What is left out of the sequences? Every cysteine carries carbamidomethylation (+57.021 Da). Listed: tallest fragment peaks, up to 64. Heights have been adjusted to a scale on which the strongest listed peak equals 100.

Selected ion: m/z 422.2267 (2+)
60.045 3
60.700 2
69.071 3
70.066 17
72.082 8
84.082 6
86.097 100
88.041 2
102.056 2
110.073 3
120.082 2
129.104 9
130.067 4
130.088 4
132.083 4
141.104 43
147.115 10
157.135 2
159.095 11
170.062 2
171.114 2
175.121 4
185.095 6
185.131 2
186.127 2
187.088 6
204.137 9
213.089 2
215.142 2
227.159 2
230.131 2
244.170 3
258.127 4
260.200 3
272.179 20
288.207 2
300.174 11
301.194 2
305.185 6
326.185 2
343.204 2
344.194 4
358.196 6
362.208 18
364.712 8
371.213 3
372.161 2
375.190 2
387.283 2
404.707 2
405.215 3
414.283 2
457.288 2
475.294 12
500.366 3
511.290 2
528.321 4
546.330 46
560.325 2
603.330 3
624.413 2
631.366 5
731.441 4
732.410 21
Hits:
* DPANWLK (confidence 0.55)
* DPFHSLK (confidence 0.20)
* none of these (confidence 0.25)
More than one sequence is compatible with the scan.
Measured neutral mass: 842.439 Da
Fragment matches, assuming the first:
| m/z | ion |
|---|---|
| 147.115 | y1 |
| 260.200 | y2 |
| 560.325 | y4 |
| 631.366 | y5 |
| 364.712 | y6^2 |
| 213.089 | b2 |
| 129.104 | y1-H2O |
| 130.088 | y1-NH3 |
| 88.041 | a1 |
| 185.095 | a2 |
| 70.066 | Imm-P |
| 84.082 | Imm-K-NH3 |
| 86.097 | Imm-L/I |
| 159.095 | Imm-W |

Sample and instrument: Sample from Homo sapiens. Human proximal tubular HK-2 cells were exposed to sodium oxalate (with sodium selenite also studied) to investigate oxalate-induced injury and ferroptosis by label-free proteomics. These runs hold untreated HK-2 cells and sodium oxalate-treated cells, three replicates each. Recorded for this sample: strain: HK-2; material: cells. Digestion of the proteins employed trypsin. These are HCD spectra acquired on Q Exactive.